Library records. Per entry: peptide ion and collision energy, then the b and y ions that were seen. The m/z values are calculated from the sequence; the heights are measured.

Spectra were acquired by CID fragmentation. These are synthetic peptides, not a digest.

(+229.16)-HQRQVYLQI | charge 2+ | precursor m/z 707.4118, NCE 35
260.160 3 "y2"
367.229 6 "b1"
373.245 1 "y3"
390.227 4 "b4^2"
439.762 12 "b5^2"
460.272 1 "y7^2"
495.288 4 "b2"
521.293 38 "b6^2"
524.301 2 "y8^2"
536.308 3 "y4"
577.835 33 "b7^2"
635.376 4 "y5"
641.865 100 "b8^2"
651.389 93 "b3"
779.447 2 "b4"
878.516 10 "b5"
919.536 3 "y7"
1041.579 11 "b6"
1047.595 6 "y8"
1154.663 16 "b7"

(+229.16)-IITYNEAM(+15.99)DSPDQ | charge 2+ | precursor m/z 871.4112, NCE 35
262.103 1 "y2"
343.254 10 "b1"
359.156 43 "y3"
446.188 7 "y4"
456.338 14 "b2"
557.386 6 "b3"
561.215 9 "y5"
708.250 12 "y6"
720.449 13 "b4"
779.288 10 "y7"
834.492 8 "b5"
908.330 4 "y8"
963.535 17 "b6"
1022.373 7 "y9"
1034.572 17 "b7"
1181.607 22 "b8"
1185.436 4 "y10"
1286.484 9 "y11"
1296.634 19 "b9"
1383.666 100 "b10"
1399.568 3 "y12"
1595.746 2 "b12"

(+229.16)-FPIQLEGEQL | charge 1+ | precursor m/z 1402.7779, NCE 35
474.291 3 "b2"
575.267 1 "y5"
587.375 17 "b3"
688.351 3 "y6"
715.434 43 "b4"
816.410 3 "y7"
828.518 38 "b5"
929.494 10 "y8"
957.561 80 "b6"
1014.582 23 "b7"
1026.547 37 "y9"
1143.625 99 "b8"
1271.683 100 "b9"

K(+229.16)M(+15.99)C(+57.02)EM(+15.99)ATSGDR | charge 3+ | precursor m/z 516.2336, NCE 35
175.119 12 "y1"
253.154 3 "b2^2"
290.146 12 "y2"
303.646 2 "y6^2"
333.169 12 "b3^2"
347.167 20 "y3"
377.163 8 "y7^2"
397.691 42 "b4^2"
434.199 34 "y4"
441.685 21 "y8^2"
471.208 100 "b5^2"
505.301 64 "b2"
506.727 86 "b6^2"
535.247 61 "y5"
557.251 25 "b7^2"
595.218 1 "y10^2"
600.767 14 "b8^2"
606.284 44 "y6"
629.277 5 "b9^2"
665.331 10 "b3"
686.791 20 "b10^2"
753.320 44 "y7"
794.374 8 "b4"
882.362 5 "y8"
1042.393 5 "y9"

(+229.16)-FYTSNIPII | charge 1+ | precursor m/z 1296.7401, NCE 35
540.302 2 "b2"
641.350 4 "b3"
728.382 3 "b4"
842.425 46 "b5"
955.509 100 "b6"
1052.561 2 "b7"
1165.646 17 "b8"

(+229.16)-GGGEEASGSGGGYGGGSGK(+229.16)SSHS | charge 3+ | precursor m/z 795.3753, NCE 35
243.109 7 "y2"
287.192 3 "b1"
330.141 7 "y3"
344.213 5 "b2"
401.235 9 "b3"
416.230 7 "y6^2"
417.173 16 "y4"
459.746 14 "y7^2"
488.256 17 "y8^2"
516.767 31 "y9^2"
530.277 33 "b4"
545.278 45 "y10^2"
626.810 52 "y11^2"
655.320 29 "y12^2"
659.320 86 "b5"
683.831 41 "y13^2"
712.342 69 "y14^2"
730.357 91 "b6"
755.858 48 "y15^2"
774.431 43 "y5"
784.369 16 "y16^2"
817.389 43 "b7"
827.885 22 "y17^2"
831.452 38 "y6"
863.403 29 "y18^2"
874.410 36 "b8"
918.484 26 "y7"
927.924 16 "y19^2"
961.442 52 "b9"
975.506 48 "y8"
984.477 90 "b19^2"
992.446 5 "y20^2"
1018.464 71 "b10"
1020.956 3 "y21^2"
1027.993 50 "b20^2"
1032.527 47 "y9"
1049.467 10 "y22^2"
1071.509 100 "b21^2"
1075.485 33 "b11"
1089.549 88 "y10"
1132.507 81 "b12"
1140.038 2 "b22^2"
1252.612 9 "y11"
1295.570 36 "b13"
1309.633 7 "y12"
1352.592 19 "b14"
1366.655 5 "y13"
1409.613 12 "b15"
1423.676 5 "y14"
1466.635 7 "b16"
1567.730 2 "y16"

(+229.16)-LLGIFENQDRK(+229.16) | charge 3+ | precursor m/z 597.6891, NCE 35
188.642 3 "y1^2"
266.692 100 "y2^2"
324.206 6 "y3^2"
343.254 47 "b1"
376.276 44 "y1"
388.235 6 "y4^2"
445.256 6 "y5^2"
456.338 34 "b2"
509.778 6 "y6^2"
513.360 41 "b3"
532.377 28 "y2"
626.444 75 "b4"
668.365 69 "y9^2"
708.396 12 "b10^2"
724.907 97 "y10^2"
773.512 41 "b5"
889.505 3 "y5"
902.555 75 "b6"
1016.598 6 "b7"
1018.548 3 "y6"
1165.616 3 "y7"
1259.683 38 "b9"

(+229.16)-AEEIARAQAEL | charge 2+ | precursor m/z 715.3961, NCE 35
301.207 11 "b1"
332.182 2 "y3"
430.250 23 "b2"
436.253 2 "y8^2"
450.261 17 "b6^2"
485.780 4 "b7^2"
500.775 1 "y9^2"
531.277 9 "y5"
549.809 33 "b8^2"
559.292 41 "b3"
565.296 1 "y10^2"
585.327 36 "b9^2"
649.849 100 "b10^2"
672.377 34 "b4"
687.378 18 "y6"
743.414 21 "b5"
758.416 11 "y7"
871.500 32 "y8"
899.515 4 "b6"
970.552 4 "b7"
1000.542 27 "y9"
1098.610 3 "b8"
1129.585 20 "y10"
1169.648 4 "b9"

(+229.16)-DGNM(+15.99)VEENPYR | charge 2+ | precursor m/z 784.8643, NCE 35
345.197 44 "b1"
402.219 4 "b2"
435.235 18 "y3"
516.262 13 "b3"
549.278 100 "y4"
584.259 3 "y9^2"
663.297 9 "b4"
678.321 63 "y5"
762.365 19 "b5"
807.363 12 "y6"
891.408 38 "b6"
906.432 15 "y7"
1020.451 68 "b7"
1053.467 6 "y8"
1134.494 39 "b8"
1167.510 2 "y9"
1224.531 41 "y10"
1394.610 13 "b10"

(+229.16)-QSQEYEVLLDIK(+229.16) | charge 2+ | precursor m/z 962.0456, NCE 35
358.229 33 "b1"
376.276 84 "y1"
445.261 16 "b2"
489.360 100 "y2"
604.387 4 "y3"
717.471 41 "y4"
830.555 35 "y5"
865.425 1 "b5"
1093.536 3 "b7"
1206.620 5 "b8"
1319.704 4 "b9"
1434.731 61 "b10"
1478.830 14 "y10"
1547.815 39 "b11"
1565.862 35 "y11"